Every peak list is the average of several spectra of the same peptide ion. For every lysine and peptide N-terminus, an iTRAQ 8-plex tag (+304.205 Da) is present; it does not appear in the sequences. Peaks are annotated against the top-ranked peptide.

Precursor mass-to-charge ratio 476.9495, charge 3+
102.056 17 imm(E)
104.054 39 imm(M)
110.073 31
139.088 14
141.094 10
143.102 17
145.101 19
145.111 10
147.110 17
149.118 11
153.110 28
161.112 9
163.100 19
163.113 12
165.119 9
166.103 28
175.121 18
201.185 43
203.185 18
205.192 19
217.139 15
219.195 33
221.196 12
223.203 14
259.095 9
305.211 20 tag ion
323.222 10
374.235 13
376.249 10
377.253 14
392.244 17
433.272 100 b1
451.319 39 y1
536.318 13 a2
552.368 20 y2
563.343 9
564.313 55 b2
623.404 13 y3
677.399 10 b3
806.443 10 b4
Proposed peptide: QMIEATK
Conf.: secure
Mods: only the fixed ones; Formula: C48[13C]14H109N15[15N]2O18S; Calculated mass: 1427.8268 Da; Share of listed intensity explained: 41%; Cleavages seen: 6 of 6

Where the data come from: Sampled organism(s): Escherichia coli. Fragmentation technique: HCD.